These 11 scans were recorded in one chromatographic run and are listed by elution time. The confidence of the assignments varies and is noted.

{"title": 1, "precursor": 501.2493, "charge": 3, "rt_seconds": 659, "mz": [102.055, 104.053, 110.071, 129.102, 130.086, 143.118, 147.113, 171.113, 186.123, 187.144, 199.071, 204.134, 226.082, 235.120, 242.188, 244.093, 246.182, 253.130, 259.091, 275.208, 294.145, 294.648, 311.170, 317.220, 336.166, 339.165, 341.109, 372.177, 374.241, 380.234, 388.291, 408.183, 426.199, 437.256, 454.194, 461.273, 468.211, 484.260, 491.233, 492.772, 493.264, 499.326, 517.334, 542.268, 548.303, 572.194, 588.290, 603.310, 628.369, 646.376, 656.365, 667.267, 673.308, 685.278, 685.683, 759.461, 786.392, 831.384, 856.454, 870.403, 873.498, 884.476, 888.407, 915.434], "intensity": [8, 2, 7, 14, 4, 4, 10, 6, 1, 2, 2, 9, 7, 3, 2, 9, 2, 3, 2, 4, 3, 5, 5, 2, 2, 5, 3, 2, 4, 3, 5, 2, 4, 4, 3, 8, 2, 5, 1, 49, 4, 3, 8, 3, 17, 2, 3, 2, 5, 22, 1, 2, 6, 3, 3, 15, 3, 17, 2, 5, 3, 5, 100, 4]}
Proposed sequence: unidentified
Part of the spectrum fits: ENIEELKK (2+), giving y1 147.113, b2 244.093, y2 275.208, y3 388.291, y4 517.334, y5 646.376, y6 759.461, y7 873.498

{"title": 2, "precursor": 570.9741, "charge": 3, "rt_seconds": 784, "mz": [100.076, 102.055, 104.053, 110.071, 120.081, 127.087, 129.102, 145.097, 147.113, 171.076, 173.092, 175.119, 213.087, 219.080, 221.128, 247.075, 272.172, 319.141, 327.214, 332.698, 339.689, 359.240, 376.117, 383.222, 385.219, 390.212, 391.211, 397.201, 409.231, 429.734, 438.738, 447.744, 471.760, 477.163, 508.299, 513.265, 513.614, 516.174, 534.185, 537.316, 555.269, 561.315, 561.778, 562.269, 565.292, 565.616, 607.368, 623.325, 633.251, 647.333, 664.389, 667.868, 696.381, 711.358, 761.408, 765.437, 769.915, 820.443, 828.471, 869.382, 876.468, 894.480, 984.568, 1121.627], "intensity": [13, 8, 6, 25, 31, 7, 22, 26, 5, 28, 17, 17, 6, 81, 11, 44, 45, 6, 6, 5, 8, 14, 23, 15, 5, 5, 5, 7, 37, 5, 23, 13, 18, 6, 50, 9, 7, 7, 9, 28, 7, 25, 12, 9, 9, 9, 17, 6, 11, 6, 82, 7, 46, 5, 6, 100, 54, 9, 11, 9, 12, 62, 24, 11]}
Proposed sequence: no peptide assigned
Part of the spectrum fits: DMETGVVHPR (2+), giving y1 175.119, b2 247.075, y2 272.172, b3 376.117, y3 409.231, b4 477.163, y4 508.299, b5 534.185, y5 607.368, b6 633.251, y6 664.389, y7 765.437, b8 869.382, y8 894.480

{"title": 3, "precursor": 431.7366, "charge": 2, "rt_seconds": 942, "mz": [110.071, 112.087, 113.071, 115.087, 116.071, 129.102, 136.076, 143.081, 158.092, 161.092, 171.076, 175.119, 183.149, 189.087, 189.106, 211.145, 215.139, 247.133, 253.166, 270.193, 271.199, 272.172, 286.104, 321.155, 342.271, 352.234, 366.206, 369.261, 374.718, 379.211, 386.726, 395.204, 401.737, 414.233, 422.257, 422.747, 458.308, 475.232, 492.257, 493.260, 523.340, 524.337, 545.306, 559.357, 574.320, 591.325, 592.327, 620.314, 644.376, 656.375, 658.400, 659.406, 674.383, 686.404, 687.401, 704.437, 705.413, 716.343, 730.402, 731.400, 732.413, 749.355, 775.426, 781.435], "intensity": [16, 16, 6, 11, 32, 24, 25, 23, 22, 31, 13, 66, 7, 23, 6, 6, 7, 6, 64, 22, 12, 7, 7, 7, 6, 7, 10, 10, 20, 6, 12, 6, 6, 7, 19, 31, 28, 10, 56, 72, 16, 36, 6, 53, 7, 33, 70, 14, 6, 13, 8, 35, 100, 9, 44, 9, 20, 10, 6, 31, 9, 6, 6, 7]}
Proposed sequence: STDTGLLR (probable, 90%)
Matched intensity: 29%
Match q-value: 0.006
From protein: CRISPR-associated endonuclease Cas1 (cas1, B2UP48)
Protein's organism: Akkermansia muciniphila
Marked peaks: imm R-NH3 112.087, y1-NH3 158.092, a2 161.092, b2-H2O 171.076, y1 175.119, b2 189.087, b3-H2O 286.104, y7-H2O^2 379.211, y4 458.308, y5 559.357, y6-H2O 656.375, y6 674.383, y7 775.426
Likely interfering peptide: IRVPGYR (2+), giving b2 270.193, b3 369.261, y3 395.204, y4 492.257, y5 591.325

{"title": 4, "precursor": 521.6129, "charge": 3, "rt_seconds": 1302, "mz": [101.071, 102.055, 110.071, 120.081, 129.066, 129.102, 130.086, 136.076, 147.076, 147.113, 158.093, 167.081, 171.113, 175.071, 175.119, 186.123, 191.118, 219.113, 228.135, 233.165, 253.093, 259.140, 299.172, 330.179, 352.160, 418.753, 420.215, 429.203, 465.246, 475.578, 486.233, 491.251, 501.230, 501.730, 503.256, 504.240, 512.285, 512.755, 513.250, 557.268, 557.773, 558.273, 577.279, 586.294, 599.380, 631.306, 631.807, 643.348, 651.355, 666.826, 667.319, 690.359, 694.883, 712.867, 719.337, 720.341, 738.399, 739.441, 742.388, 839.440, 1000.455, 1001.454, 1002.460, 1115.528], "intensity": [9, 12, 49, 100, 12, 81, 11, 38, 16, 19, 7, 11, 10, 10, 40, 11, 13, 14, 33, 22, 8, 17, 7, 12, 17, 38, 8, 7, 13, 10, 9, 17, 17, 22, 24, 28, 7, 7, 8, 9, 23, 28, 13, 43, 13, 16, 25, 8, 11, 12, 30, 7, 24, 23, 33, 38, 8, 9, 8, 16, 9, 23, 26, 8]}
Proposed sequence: SSSSSIWKKYYVK (likely, 65%); another sequence or form (unlikely, 35%)
Marked peaks: y1-H2O 129.102, y1-NH3 130.086, imm Y 136.076, a2 147.076, y1 147.113, b2 175.071, y10^2 651.355, y11^2 694.883, y12^2 738.399
Likely interfering peptide: AGVAFIGSHPMAGSEK (3+), giving b2 129.066, b3 228.135, b4 299.172, y7 719.337, y10 1000.455

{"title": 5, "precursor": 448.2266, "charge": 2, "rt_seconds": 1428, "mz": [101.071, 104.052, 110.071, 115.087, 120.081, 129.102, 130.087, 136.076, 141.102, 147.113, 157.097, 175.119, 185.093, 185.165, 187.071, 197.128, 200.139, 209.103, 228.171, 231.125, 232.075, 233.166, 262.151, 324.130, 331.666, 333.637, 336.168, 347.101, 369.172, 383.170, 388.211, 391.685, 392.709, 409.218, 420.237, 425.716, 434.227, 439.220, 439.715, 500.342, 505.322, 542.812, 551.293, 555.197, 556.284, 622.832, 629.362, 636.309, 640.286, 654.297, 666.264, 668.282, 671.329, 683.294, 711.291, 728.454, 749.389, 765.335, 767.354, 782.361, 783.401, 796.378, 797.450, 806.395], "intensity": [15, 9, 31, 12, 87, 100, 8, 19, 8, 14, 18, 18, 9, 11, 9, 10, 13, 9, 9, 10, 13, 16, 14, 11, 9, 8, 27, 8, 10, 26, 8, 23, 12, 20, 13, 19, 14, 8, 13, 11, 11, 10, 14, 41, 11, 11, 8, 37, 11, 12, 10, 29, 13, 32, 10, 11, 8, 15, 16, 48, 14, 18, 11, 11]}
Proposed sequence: unassigned

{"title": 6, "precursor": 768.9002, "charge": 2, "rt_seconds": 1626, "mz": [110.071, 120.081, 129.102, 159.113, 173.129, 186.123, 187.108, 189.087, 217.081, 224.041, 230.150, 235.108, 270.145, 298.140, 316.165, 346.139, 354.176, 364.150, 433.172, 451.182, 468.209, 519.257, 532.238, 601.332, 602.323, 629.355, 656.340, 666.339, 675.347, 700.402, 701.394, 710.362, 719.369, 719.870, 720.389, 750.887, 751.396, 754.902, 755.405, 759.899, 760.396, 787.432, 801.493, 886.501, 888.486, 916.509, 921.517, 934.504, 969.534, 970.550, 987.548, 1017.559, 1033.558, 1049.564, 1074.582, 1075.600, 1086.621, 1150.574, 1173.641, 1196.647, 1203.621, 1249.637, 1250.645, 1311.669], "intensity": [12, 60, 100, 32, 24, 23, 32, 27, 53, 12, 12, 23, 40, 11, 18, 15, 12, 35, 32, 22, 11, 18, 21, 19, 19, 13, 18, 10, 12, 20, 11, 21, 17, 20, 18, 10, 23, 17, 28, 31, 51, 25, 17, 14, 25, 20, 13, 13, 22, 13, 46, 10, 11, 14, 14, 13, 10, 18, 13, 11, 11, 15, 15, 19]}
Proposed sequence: unknown

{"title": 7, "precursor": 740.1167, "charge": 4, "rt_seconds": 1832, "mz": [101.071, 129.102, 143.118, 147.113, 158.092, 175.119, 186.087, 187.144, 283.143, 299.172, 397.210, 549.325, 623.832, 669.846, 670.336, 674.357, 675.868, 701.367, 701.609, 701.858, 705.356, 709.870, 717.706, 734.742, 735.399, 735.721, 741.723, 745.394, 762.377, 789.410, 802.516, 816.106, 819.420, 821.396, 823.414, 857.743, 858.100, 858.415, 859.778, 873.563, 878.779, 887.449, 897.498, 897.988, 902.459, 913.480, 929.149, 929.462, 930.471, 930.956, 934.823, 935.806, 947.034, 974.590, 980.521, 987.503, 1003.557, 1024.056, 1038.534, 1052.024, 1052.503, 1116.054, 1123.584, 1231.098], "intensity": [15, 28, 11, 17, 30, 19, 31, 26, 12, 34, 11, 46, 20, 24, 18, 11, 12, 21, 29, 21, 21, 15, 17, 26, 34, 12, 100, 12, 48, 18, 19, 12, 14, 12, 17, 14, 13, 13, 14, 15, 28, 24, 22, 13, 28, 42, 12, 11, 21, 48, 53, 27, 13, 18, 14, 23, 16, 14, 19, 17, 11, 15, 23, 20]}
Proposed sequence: not identified

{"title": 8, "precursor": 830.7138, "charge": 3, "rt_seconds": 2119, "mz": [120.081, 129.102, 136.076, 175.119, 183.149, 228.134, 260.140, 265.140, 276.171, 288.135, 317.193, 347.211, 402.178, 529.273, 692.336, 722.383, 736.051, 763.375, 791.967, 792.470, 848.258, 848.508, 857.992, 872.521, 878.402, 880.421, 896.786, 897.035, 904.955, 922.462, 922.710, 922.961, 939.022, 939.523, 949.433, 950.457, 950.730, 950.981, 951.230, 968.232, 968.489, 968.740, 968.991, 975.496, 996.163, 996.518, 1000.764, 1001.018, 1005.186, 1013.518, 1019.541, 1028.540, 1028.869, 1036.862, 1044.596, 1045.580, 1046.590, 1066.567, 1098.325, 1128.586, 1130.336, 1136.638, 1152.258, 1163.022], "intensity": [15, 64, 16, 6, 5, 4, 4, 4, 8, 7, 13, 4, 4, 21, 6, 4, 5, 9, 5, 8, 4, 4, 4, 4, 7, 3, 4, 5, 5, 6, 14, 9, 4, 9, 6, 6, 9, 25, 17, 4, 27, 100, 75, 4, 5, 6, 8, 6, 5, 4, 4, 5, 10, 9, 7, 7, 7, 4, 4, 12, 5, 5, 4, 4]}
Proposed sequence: not identified

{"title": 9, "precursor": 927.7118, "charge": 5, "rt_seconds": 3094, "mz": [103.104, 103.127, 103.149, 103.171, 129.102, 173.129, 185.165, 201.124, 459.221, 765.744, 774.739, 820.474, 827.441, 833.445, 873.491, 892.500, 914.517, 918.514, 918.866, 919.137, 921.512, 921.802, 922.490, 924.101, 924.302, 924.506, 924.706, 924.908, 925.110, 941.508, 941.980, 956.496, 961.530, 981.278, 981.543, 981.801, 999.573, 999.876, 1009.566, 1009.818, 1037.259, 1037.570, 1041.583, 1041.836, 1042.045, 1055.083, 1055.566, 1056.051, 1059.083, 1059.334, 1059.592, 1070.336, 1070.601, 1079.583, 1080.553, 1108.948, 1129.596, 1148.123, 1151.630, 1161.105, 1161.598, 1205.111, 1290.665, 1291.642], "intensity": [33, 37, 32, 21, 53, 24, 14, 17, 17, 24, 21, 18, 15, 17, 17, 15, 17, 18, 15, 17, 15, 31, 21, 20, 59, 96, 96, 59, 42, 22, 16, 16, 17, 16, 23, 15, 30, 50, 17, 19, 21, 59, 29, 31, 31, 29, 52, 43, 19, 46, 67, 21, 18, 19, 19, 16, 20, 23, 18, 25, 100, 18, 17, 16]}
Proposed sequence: none found

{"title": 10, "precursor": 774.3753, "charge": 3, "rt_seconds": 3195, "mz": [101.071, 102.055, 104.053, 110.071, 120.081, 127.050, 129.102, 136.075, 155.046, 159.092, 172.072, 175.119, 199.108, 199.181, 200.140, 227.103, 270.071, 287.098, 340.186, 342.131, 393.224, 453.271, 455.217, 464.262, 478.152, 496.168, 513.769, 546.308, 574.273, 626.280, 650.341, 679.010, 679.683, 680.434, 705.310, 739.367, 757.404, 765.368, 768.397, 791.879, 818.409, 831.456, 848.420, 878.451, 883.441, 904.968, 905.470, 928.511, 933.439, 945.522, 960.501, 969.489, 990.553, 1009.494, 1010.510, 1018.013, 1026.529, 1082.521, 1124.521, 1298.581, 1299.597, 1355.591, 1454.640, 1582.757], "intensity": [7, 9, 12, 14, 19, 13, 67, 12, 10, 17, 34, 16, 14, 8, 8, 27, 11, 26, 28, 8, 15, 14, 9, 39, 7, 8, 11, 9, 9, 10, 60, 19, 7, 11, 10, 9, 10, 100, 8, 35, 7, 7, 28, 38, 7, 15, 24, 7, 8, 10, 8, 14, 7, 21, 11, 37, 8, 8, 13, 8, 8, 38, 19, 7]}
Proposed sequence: unidentified

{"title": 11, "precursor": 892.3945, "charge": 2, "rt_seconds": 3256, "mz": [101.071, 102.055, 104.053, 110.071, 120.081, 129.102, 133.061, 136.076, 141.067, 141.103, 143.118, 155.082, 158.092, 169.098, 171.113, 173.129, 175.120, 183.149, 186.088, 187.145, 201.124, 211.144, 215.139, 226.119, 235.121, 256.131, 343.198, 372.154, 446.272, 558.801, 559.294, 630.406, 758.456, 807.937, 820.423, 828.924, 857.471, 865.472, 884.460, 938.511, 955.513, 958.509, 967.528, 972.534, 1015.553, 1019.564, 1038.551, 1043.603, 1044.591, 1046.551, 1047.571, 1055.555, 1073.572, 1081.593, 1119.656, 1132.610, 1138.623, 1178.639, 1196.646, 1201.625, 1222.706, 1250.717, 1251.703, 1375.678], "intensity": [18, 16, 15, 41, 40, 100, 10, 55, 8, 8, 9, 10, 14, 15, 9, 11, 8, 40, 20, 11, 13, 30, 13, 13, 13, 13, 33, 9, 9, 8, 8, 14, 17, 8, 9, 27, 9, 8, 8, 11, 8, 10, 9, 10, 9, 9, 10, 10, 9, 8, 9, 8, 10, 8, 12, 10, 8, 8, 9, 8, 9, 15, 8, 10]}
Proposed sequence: no reliable match

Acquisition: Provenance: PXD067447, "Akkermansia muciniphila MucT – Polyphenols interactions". Sample species: Akkermansia muciniphila ATCC BAA-835. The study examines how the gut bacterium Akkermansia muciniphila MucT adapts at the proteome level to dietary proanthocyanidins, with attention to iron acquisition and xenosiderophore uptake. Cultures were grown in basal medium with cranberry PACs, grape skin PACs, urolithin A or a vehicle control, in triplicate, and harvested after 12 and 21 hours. The sample: strain: MucT (ATCC BAA-835); material: cells; medium: basal medium; treatment: vehicle control; time: 12 h. The digesting enzyme was trypsin. Acquired on Orbitrap Exploris 480 with HCD.